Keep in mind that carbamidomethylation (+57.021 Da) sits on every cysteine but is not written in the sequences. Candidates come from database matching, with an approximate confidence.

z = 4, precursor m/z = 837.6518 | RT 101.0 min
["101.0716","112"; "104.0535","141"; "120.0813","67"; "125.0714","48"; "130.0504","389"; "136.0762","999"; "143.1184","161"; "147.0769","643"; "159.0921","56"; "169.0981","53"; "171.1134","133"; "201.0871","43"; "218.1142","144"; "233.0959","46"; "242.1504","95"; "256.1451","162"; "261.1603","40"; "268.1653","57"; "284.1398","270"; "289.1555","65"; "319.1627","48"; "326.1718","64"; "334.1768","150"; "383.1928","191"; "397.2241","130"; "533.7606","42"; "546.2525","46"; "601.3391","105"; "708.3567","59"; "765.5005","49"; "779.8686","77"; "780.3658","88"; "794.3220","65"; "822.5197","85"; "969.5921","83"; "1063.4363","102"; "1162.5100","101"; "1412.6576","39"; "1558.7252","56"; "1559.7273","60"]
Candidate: GIYPAVDPLDSTSTMLQPWIVGEEHYETAQ
Estimated probability: 90%
Monoisotopic mass: 3346.5704 Da
Error: +2.3 ppm
Backbone bonds with an ion: 9 of 29
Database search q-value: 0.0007
From protein: ATP synthase subunit beta, chloroplastic (atpB, P06284)
Residues: 358-387
Organism: Marchantia polymorpha
Measured neutral mass: 3346.578 Da
Cleavage: one end was not made by the enzyme
Residues the ladder does not order: G1-I2, P4-V6, D7-Q17, P18-I20, G22-E27
Identified fragments:
101.0716	imm(Q)
104.0535	imm(M)
130.0504	y1-NH3
136.0762	imm(Y)
143.1184	a2
147.0769	y1
159.0921	imm(W)
169.0981	int. PA
171.1134	b2
201.0871	y2-NH3
218.1142	y2
233.0959	int. TM
242.1504	int. LQ
256.1451	int. PW-CO
268.1653	int. PAV
284.1398	int. PW
319.1627	y3
326.1718	int. DPL
334.1768	b3
383.1928	int. PAVD
397.2241	int. PWI
601.3391	b6
779.8686	y13^2
780.3658	y13^2 iso1
1063.4363	y9
1162.5100	y10
1558.7252	y13
1559.7273	y13 iso1

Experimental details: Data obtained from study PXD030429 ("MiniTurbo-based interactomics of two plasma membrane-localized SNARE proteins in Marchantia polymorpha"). Sample: Marchantia polymorpha. Protein digestion was performed with trypsin. The measurements used Q Exactive as the mass spectrometer and HCD for fragmentation.